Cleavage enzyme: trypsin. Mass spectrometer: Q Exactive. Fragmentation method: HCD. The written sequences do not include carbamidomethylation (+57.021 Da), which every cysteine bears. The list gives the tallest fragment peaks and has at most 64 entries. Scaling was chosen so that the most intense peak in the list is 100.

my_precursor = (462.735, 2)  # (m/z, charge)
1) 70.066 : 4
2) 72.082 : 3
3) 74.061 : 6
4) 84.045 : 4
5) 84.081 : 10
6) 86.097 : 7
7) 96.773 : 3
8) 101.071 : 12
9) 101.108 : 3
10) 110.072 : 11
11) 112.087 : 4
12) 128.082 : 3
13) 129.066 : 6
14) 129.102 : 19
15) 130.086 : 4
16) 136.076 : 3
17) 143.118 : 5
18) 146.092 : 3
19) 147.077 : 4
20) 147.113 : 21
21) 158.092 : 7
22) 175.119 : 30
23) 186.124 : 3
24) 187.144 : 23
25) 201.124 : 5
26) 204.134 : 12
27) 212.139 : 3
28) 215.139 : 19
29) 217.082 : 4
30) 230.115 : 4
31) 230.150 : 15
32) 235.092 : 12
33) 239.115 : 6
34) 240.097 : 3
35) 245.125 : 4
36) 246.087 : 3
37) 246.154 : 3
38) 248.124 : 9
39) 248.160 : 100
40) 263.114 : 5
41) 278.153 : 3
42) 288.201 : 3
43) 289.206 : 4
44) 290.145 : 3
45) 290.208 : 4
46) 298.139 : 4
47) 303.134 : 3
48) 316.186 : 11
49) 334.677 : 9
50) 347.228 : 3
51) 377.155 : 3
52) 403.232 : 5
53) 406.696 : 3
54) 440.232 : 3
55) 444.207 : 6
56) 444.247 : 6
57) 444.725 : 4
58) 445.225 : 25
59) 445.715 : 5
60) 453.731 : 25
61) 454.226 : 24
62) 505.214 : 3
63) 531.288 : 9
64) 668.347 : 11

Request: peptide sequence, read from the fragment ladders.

The precursor m/z of 462.735 at charge 2+ translates to a neutral mass of 923.455 Da.

Beginning at water plus a proton (19.018), read the y ions from the C-terminus:
y1 175.119: +156.101 = R
y2 290.145: +115.026 = D
y3 403.232: +113.087 = L/I
y4 531.288: +128.056 = Q
y5 668.347: +137.059 = H
From the final y ion to the full peptide (MH+): 256.12 = maybe Q + Q

So far the sequence reads {256.12}HQLDR, with masses in place of the unread parts. Mass does not tell L from I, so L stands for either.

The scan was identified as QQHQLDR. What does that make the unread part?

256.12: QQ, 256.117 by calculation
The whole peptide comes to 923.457 Da, against 923.455 measured.

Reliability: firm
Fragment ions: immonium Q-NH3 84.045 | immonium L/I 86.097 | a1 101.071 | immonium H 110.072 | immonium R-NH3 112.087 | y1-NH3 158.092 | y1 175.119 | b2-H2O 239.115 | b2-NH3 240.097 | y2 290.145 | y5²⁺ 334.677 | b3-NH3 377.155 | y3 403.232 | p-H2O²⁺ 453.731 | p-NH3²⁺ 454.226 | b4-NH3 505.214 | y4 531.288 | y5 668.347